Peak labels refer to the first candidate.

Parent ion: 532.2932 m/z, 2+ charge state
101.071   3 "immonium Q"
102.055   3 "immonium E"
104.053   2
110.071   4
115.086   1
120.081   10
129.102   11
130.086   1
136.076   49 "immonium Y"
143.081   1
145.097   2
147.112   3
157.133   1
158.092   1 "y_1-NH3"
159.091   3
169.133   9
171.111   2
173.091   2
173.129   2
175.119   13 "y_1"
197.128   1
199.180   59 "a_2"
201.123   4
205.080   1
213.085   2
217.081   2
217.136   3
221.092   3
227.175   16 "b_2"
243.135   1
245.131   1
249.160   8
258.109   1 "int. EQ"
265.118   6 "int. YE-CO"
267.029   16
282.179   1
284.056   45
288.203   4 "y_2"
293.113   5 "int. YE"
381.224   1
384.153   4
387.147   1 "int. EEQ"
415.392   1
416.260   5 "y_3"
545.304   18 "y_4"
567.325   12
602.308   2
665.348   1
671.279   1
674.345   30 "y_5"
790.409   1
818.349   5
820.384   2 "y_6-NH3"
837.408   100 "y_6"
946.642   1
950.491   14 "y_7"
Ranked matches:
#1 LLYEEQLR (prob. 99%)
Molecular formula: C48H78N12O15
Calculated monoisotopic mass: 1062.5710 Da
Error: +0.8 ppm
Share of listed intensity explained: 66%
Bonds covered: 7 of 7
Taxon: Danio rerio
Order not shown by the fragments: none

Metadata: The sample was prepared from Danio rerio. Experimental condition: material: larval heads. The proteins were cleaved with trypsin. Data were collected on Q Exactive. Fragment m/z values are singly charged equivalents where a charge could be assigned, and as recorded otherwise.